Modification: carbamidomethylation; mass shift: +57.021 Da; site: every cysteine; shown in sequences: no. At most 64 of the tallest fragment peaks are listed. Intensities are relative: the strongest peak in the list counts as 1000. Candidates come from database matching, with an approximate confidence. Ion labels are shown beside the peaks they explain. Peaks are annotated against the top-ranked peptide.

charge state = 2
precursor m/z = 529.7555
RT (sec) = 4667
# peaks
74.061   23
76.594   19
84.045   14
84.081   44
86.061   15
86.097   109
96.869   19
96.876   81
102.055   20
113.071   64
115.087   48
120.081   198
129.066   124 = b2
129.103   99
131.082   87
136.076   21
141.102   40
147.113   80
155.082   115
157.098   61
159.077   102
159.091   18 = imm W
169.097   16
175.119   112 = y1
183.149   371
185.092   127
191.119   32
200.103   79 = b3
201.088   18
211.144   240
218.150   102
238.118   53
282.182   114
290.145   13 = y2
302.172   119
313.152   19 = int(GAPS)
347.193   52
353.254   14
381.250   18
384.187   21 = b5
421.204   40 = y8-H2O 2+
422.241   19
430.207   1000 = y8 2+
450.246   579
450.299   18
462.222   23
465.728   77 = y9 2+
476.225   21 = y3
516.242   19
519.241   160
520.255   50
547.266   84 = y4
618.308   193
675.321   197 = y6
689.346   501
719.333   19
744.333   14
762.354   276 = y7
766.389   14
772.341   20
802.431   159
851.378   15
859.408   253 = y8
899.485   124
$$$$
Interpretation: AGAPSGAAWDR
Confidence: high, 99%
Mods: none | Chemical formula: C45H67N15O15 | Calculated mass: 1057.4941 Da | Mass error: +2.2 ppm | Explained intensity: 34% | Bond coverage: 8 of 10 | Measured neutral mass: 1057.496 Da
Likely interfering peptide: GTPLAVGDEAK [z=2] - y1 147.113, b2 159.077, y2 218.150, y3 347.193, y4 462.222, y5 519.241, y6 618.308, y7 689.346, y8 802.431, y9 899.485

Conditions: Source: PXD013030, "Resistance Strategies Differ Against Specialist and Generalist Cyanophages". The sample: organism: Synechococcus; treatment: cyanophage infection. Proteolysis was carried out with trypsin. How were the spectra acquired? On Q Exactive, using HCD.